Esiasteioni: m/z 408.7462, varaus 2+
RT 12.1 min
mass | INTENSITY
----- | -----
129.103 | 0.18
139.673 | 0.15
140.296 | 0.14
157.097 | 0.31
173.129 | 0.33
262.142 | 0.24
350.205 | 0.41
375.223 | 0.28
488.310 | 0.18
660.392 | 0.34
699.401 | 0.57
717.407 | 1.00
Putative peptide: VGTALLDK (confidence 0.99)
Mods: none
Error: +3.2 ppm
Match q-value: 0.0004
Organism: Eubacterium maltosivorans
Observed mass: 815.478 Da
Assigned peaks:
- a2, 129.103
- b2, 157.097
- y2, 262.142
- y7-H2O^2, 350.205
- y3, 375.223
- y4, 488.310
- y6, 660.392
- y7-H2O, 699.401
- y7, 717.407

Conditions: Sample species: Eubacterium maltosivorans. Cell pellets were sonicated, reduced (DTT), denatured (urea), alkylated (acrylamide), cleaned up by PAC on speedbeads, trypsin-digested overnight; peptides analysed by nanoLC-MS/MS on an Orbitrap Exploris 480. Peptides were generated by digestion with trypsin. Instrument = Orbitrap Exploris 480; fragmentation = HCD.